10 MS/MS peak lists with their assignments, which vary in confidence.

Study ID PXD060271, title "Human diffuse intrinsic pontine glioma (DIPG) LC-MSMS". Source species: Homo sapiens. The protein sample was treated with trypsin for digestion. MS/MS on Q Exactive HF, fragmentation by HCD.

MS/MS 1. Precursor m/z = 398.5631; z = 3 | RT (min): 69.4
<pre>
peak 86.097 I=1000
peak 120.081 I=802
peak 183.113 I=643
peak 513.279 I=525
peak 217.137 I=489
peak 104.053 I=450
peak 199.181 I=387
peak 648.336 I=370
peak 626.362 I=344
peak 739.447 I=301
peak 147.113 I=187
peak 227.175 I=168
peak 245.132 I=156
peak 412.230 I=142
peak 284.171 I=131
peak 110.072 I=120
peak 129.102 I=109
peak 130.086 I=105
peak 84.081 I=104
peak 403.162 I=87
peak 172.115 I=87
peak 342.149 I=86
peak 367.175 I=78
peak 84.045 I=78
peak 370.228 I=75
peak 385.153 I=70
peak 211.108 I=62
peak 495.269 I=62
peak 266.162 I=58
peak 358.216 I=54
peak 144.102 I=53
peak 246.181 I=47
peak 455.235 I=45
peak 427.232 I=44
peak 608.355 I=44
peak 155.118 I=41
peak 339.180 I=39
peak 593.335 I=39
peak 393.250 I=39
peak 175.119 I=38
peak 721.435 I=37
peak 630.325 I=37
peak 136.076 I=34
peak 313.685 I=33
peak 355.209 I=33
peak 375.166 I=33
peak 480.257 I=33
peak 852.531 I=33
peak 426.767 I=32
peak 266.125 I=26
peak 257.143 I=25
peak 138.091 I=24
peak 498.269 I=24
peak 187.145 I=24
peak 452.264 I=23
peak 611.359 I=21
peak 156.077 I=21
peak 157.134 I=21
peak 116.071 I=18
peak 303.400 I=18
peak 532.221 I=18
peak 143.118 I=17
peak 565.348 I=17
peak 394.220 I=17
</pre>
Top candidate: [Glu->pyro-Glu]-EVMILITGAHK
Confidence: fair, 75%
Other contenders: anything else, speculative, 25%
Observed mass: 1192.667 Da
Fragment annotation:
ion	m/z
y1	147.113
y2	284.171
y3	355.209
y4	412.230
y5	513.279
y5^2	257.143
y6	626.362
y6^2	313.685
y7	739.447
y7^2	370.228
y8	852.531
y8^2	426.767
b2	211.108
b3	342.149
b4	455.235
y1-18	129.102
y1-17	130.086
y2-18	266.162
y4-18	394.220
y5-18	495.269
y6-18	608.355
y7-18	721.435
a1	84.045
a2	183.113
internal IL-28	199.181
internal MI-28	217.137
internal IL	227.175
internal MI	245.132
internal GAH	266.125
internal MIL	358.216
internal TGAH	367.175
immonium K-17	84.081
immonium L/I	86.097
immonium M	104.053
immonium H	110.072

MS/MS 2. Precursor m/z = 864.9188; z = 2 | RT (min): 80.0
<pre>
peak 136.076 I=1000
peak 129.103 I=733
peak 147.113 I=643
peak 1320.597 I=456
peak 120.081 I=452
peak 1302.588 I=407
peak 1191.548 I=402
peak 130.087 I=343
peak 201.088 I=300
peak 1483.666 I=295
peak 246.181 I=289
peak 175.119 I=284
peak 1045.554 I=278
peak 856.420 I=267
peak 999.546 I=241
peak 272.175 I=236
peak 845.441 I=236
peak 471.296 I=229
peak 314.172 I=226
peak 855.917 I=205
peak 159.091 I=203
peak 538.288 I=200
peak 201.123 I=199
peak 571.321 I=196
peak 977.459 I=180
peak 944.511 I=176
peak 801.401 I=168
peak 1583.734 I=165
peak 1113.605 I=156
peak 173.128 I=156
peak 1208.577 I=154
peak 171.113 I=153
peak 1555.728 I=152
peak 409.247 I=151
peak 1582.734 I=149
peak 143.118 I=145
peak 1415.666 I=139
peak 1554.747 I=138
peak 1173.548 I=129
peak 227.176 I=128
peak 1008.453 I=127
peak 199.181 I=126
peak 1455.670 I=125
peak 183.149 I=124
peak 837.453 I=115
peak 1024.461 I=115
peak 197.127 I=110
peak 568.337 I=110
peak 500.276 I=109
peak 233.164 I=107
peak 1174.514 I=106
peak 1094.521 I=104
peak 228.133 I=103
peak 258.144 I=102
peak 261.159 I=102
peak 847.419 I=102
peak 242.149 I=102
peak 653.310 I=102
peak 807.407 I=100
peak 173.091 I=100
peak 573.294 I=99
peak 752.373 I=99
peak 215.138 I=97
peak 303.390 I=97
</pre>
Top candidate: EALLGVQEDVDEYVK with a sodium ion in place of a proton (+21.982 Da) (unlocalised)
Confidence: good, 90%
Other contenders: none
Organism: Homo sapiens; Observed mass: 1727.823 Da
Fragment annotation:
ion	m/z
y1	147.113
y2	246.181
y3	409.247
y4	538.288
y5	653.310
y11	1302.588
y12	1415.666
b2	201.088
b3	314.172
b9	977.459
b11	1191.548
b12	1320.597
b13	1483.666
b14	1582.734
y1-18	129.103
y1-17	130.087
b11-18	1173.548
b11-17	1174.514
a2	173.091
a13	1455.670
precursor-18^2	855.917
internal LG-28	143.118
internal LG	171.113
internal LL-28	199.181
internal LL	227.176
internal VQ	228.133
immonium Y	136.076
precursor-18^2+i	856.420
b14+i	1583.734

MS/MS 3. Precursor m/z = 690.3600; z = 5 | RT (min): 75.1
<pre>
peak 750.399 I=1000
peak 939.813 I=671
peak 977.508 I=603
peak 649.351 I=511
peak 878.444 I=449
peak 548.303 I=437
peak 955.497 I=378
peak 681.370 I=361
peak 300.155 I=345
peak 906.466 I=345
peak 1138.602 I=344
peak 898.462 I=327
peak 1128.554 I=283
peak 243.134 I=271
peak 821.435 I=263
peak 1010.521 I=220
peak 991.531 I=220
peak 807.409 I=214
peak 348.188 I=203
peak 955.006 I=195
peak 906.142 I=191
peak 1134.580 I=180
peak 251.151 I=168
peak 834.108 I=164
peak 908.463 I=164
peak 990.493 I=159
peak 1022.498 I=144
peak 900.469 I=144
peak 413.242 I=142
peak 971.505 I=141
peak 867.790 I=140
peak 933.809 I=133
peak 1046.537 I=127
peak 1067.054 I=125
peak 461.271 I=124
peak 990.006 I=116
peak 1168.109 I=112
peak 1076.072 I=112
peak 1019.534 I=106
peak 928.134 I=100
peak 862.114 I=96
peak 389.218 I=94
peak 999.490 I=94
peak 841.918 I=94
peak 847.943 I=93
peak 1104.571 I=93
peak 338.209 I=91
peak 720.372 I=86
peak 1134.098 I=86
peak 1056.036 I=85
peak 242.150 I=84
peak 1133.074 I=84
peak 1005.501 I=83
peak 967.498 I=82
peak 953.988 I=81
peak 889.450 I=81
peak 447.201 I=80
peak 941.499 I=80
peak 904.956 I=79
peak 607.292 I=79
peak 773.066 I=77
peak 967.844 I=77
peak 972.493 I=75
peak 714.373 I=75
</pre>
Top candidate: GIEILTDMSRPVELSDRE[Carbamidomethyl]TLLNSATTSLNSK
Confidence: speculative, 10%
Other contenders: GIEILTDMSRPVE[Carbamidomethyl]LSDRETLLNSATTSLNSK, speculative, 10%; GIEILTD[Carbamidomethyl]MSRPVELSDRETLLNSATTSLNSK, speculative, 10%; GIEILTDMSRPVELSD[Carbamidomethyl]RETLLNSATTSLNSK, speculative, 5%; anything else, fair, 65%
Observed mass: 3446.764 Da
Fragment annotation (top candidate):
ion	m/z
y3	348.188
y4	461.271
y5	548.303
y6	649.351
y7	750.399
y8	821.435
y9	908.463
b3	300.155
b4	413.242
b25^3	933.809
b26^3	967.498

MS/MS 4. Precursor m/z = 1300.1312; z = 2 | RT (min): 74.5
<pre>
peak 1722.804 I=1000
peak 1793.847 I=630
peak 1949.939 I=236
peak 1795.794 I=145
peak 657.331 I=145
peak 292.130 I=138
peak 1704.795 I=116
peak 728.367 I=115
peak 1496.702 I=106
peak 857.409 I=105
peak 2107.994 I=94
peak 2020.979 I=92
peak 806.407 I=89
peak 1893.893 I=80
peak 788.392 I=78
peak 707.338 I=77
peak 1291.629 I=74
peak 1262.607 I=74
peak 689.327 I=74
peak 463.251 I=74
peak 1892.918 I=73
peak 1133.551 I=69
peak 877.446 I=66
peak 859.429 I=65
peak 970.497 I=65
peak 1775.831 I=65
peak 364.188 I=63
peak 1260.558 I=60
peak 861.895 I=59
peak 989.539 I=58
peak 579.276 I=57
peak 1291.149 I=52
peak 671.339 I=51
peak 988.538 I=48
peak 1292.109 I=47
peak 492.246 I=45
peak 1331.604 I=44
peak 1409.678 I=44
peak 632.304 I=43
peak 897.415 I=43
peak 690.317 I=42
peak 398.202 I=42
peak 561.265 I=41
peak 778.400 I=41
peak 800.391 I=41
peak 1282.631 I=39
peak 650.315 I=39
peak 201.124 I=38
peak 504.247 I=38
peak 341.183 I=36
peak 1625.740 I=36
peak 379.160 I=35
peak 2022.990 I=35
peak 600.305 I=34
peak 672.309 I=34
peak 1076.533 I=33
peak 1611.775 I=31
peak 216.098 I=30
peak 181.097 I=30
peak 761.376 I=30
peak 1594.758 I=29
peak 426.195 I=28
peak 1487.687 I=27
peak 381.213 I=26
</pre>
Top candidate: SLYQSAGVAPESFEYIEAH[Carbamidomethyl]GTGTK
Confidence: fair, 75%
Other contenders: anything else, speculative, 25%
Observed mass: 2598.248 Da
Fragment annotation:
ion	m/z
y5	463.251
y6	657.331
y7	728.367
y8	857.409
y9	970.497
y10	1133.551
y11	1262.607
y12	1409.678
y13	1496.702
y14	1625.740
y15	1722.804
y15^2	861.895
y16	1793.847
y16^2	897.415
y17	1892.918
y18	1949.939
y19	2020.979
y20	2107.994
b2	201.124
b3	364.188
b4	492.246
b5	579.276
b6	650.315
b7	707.338
b8	806.407
b9	877.446
y15-18	1704.795
y16-18	1775.831
b5-18	561.265
b6-18	632.304
b7-18	689.327
b7-17	690.317
b8-18	788.392
b9-18	859.429
precursor-17^2	1291.629
internal QS	216.098
internal YQ	292.130
internal YQS	379.160

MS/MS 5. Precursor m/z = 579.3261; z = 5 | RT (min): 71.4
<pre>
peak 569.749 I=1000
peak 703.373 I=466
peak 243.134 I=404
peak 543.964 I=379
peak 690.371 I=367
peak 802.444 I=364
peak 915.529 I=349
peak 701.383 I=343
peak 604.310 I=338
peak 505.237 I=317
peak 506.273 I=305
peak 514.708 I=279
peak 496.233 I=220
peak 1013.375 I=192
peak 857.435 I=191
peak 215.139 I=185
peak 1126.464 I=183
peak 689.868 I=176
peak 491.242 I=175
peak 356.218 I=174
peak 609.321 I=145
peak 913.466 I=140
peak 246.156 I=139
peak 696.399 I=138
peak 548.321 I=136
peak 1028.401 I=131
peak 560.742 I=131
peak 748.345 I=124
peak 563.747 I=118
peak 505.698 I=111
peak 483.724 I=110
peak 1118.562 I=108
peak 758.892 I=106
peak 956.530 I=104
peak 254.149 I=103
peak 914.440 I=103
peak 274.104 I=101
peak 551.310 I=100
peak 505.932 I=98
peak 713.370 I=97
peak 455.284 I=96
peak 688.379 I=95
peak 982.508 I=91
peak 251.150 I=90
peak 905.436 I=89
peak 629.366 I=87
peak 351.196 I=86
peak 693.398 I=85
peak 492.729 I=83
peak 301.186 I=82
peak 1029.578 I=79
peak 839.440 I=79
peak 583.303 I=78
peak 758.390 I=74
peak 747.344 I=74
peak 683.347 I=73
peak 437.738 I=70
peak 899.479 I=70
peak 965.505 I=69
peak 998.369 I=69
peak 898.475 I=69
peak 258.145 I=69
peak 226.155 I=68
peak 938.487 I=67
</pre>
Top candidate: KPLPDHVSIVEPKDEILPT[Dehydrated]TPISEQK
Confidence: speculative, 15%
Other contenders: KPLPDHVSIVEPKDEILPTT[Dehydrated]PISEQK, speculative, 15%; anything else, fair, 70%
Observed mass: 2891.594 Da
Fragment annotation (top candidate):
ion	m/z
y4	491.242
y6	701.383
y6^2	351.196
y7	802.444
y9	982.508
y15^2	839.440
b2	226.155
b5	551.310
b6	688.379
b8^2	437.738
b16^2	899.479
y2-17	258.145
y9-17	965.505
b8-17	857.435

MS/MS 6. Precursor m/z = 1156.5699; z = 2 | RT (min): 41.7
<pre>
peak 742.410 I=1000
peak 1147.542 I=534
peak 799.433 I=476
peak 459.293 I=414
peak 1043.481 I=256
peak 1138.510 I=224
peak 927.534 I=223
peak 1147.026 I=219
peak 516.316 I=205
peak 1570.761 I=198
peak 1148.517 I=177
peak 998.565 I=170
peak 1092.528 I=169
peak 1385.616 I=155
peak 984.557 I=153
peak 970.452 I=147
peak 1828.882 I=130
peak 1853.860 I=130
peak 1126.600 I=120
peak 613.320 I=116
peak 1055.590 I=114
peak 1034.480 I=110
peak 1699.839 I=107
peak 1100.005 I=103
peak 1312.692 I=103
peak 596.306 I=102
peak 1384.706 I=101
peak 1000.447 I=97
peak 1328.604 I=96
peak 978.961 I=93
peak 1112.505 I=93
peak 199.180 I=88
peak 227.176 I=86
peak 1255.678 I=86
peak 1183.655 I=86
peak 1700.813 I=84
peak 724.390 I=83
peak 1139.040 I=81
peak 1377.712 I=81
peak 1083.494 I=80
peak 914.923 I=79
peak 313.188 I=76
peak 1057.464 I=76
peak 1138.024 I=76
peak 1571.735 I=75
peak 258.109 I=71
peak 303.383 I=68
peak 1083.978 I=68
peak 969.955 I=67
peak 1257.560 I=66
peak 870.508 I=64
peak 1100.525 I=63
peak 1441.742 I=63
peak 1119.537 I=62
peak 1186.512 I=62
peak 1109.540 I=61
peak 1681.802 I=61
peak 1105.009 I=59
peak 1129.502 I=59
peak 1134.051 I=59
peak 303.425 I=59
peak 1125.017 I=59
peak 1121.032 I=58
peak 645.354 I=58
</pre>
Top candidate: ILEQEEEEEQAGK[Carbamidomethyl]PGEPSKK
Confidence: speculative, 35%
Other contenders: ILEQEEEEEQAGKPGE[Carbamidomethyl]PSKK, speculative, 25%; anything else, tentative, 40%
Observed mass: 2311.125 Da
Fragment annotation (top candidate):
ion	m/z
y4	459.293
y6	645.354
y7	742.410
y8	927.534
y9	984.557
y10	1055.590
y11	1183.655
y12	1312.692
y13	1441.742
y14	1570.761
y15	1699.839
y16	1828.882
y16^2	914.923
y17^2	978.961
y18^2	1043.481
y19^2	1100.005
b2	227.176
b5	613.320
b8	1000.447
b9	1129.502
b10	1257.560
b11	1328.604
b12	1385.616
b16	1853.860
b19^2	1083.494
y7-18	724.390
y15-18	1681.802
y17-18^2	969.955
y17-17^2	970.452
y18-18^2	1034.480
b5-17	596.306
a2	199.180
precursor-18^2	1147.542
internal EQ	258.109
internal PSK	313.188

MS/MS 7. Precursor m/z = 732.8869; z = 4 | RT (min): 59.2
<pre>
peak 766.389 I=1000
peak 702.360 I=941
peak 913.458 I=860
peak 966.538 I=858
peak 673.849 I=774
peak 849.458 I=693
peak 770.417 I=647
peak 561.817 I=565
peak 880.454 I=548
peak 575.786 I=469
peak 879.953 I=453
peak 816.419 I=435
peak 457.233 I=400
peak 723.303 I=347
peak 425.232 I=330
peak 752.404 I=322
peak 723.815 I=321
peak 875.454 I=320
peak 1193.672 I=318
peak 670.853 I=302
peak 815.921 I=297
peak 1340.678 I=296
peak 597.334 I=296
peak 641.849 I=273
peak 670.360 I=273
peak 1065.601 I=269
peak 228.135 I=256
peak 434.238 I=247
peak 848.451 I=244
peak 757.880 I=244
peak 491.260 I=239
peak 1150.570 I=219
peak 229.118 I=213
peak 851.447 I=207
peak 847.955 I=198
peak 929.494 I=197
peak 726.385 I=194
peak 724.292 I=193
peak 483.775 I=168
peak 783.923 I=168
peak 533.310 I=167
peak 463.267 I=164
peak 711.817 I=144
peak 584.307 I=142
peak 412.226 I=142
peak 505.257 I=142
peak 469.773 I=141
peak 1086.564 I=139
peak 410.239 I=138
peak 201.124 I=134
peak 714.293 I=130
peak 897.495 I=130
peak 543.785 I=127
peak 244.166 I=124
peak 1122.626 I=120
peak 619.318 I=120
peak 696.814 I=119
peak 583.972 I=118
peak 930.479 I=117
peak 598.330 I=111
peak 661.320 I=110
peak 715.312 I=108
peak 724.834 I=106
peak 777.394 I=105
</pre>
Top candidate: unassigned
Observed mass: 2927.518 Da

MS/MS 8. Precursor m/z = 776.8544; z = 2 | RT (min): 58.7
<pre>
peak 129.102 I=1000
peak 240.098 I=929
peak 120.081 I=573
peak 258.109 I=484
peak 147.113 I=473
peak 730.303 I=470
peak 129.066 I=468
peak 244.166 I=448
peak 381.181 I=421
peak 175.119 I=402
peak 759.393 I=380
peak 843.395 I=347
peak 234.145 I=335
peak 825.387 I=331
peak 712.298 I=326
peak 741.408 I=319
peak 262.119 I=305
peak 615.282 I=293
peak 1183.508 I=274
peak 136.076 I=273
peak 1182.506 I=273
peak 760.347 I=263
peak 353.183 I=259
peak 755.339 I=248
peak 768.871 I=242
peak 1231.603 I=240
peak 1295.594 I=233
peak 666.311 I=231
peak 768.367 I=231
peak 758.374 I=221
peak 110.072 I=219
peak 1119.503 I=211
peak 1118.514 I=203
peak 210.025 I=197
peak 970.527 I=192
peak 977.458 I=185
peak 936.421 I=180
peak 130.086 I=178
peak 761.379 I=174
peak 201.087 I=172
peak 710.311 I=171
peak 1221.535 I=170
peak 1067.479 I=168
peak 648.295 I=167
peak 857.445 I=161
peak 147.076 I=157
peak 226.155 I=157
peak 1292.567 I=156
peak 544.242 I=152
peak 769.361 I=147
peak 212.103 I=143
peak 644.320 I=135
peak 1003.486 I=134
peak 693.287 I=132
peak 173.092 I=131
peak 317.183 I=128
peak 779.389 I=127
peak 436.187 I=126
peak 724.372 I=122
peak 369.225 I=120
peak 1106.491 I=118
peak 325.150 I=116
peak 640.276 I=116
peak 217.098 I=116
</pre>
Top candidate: EQLDNQLD[Dehydrated]AYM[Oxidation]SK
Confidence: tentative, 60%
Other contenders: EQLD[Dehydrated]NQLDAYM[Oxidation]SK, speculative, 5%; anything else, speculative, 35%
Observed mass: 1551.694 Da
Fragment annotation (top candidate):
ion	m/z
y1	147.113
y2	234.145
y3	381.181
y4	544.242
y5	615.282
y6	712.298
y7	825.387
y9	1067.479
y10	1182.506
y11	1295.594
y11^2	648.295
b2	258.109
y1-18	129.102
y1-17	130.086
y3-64	317.183
y7-64	761.379
y8-17	936.421
y9-64	1003.486
y10-64	1118.514
y11-64	1231.603
b2-18	240.098
b3-18	353.183
b6-18	710.311
immonium Y	136.076
y10+i	1183.508

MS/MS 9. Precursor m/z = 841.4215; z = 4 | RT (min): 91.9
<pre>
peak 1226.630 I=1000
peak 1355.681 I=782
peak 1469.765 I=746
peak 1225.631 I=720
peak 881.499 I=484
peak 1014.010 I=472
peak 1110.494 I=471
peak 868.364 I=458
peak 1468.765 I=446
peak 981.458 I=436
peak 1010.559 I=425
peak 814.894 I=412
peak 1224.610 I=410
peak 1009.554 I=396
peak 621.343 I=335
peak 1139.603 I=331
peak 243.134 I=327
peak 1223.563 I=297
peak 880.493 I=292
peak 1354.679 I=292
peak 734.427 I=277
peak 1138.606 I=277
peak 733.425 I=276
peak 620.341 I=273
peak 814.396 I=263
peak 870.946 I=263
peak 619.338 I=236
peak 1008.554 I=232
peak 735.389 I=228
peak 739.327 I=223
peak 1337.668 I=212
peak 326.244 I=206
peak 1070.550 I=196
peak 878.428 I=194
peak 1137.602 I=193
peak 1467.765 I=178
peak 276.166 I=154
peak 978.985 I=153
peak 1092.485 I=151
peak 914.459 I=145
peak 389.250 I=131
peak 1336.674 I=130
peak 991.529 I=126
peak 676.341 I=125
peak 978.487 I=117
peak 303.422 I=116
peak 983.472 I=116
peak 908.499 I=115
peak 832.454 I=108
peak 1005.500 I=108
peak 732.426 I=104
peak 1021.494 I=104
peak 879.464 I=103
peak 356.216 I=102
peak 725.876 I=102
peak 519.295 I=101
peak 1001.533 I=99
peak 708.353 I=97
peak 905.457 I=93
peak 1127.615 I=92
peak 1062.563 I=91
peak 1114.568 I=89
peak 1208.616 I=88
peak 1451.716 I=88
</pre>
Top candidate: IVKPNGEKPDEFESGISQALLELEM[Dioxidation]NSDLK
Confidence: speculative, 35%
Other contenders: anything else, fair, 65%
Observed mass: 3361.657 Da
Fragment annotation:
ion	m/z
y6	739.327
y7	868.364
y8	981.458
y9	1110.494
y10	1223.563
y11	1336.674
b12	1354.679
b15^2	814.396
b16^2	870.946
b17^2	914.459
b18^2	978.487
b19^2	1014.010
b19^3	676.341
b20^2	1070.550
b23^3	832.454
y9-18	1092.485
b12-17	1337.668
b17-18^2	905.457
b19-17^2	1005.500
internal LLE	356.216
b15^2+i	814.894
b18^2+i	978.985

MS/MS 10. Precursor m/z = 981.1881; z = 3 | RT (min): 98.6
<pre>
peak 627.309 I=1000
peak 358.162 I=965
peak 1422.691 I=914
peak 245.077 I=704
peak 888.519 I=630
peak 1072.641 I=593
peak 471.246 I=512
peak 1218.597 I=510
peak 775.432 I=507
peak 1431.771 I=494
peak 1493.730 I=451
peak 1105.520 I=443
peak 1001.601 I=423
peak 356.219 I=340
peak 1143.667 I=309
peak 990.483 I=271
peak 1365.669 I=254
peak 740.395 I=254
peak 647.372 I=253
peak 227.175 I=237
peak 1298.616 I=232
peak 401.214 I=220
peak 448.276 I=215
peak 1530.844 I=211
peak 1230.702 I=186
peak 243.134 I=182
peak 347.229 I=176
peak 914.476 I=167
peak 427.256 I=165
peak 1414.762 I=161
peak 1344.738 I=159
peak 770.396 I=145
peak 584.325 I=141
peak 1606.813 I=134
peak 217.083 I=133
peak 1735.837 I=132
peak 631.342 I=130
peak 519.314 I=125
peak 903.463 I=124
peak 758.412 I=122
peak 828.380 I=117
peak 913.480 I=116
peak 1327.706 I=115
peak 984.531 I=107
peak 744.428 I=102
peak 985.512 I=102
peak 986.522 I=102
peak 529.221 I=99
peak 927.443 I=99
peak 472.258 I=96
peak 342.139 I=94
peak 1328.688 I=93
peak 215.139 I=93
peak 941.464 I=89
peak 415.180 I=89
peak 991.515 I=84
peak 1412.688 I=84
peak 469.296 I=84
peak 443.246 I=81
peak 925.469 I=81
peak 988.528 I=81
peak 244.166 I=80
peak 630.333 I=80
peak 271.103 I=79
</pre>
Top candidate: DELILE[Carbamidomethyl]GNDIELVSNSAALIQQATTVK
Confidence: fair, 65%
Other contenders: DELILEGNDIE[Carbamidomethyl]LVSNSAALIQQATTVK, speculative, 5%; anything else, speculative, 30%
Observed mass: 2940.542 Da
Fragment annotation (top candidate):
ion	m/z
y3	347.229
y4	448.276
y5	519.314
y6	647.372
y7	775.432
y8	888.519
y9	1001.601
y10	1072.641
y11	1143.667
y12	1230.702
y13	1344.738
y14	1431.771
y15	1530.844
b2	245.077
b3	358.162
b4	471.246
b5	584.325
b6	770.396
b8	941.464
b11	1298.616
y7-17	758.412
y13-17	1327.706
y14-17	1414.762
b13-17	1493.730
a2	217.083
internal EL-28	215.139
internal LI	227.175
internal EL	243.134
internal ELI	356.219